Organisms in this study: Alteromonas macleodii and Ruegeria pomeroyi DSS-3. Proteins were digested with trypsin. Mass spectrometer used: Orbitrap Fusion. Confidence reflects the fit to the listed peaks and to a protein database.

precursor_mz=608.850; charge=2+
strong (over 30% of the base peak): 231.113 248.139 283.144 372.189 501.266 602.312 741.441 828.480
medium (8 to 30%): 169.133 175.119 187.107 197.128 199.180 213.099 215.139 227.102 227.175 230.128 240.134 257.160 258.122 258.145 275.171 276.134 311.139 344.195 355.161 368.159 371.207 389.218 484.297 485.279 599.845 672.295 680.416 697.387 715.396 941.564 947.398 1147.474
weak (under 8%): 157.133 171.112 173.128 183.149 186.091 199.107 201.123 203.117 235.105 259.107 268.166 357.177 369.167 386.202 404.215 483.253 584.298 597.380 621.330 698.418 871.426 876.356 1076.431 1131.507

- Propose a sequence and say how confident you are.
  {"QFILLTPEQK": 0.99}

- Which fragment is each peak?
  171.11: TP-CO internal, 197.13: LT-H2O internal, 199.11: TP internal, 199.18: IL-CO internal, 215.14: LT internal, 227.10: PE internal, 227.18: IL internal, 248.14: a2, 257.16: y2-H2O, 258.12: b2-H2O, 258.15: y2-NH3, 259.11: b2-NH3, 275.17: y2, 276.13: b2, 355.16: PEQ internal, 371.21: b3-H2O, 372.19: b3-NH3, 386.20: y3-H2O, 389.22: b3, 404.22: y3, 483.25: y4-H2O, 485.28: b4-NH3, 501.27: y4, 584.30: y5-H2O, 597.38: b5-H2O, 599.85: precursor-H2O^2+, 602.31: y5, 697.39: y6-H2O, 698.42: b6-H2O, 715.40: y6, 828.48: y7, 941.56: y8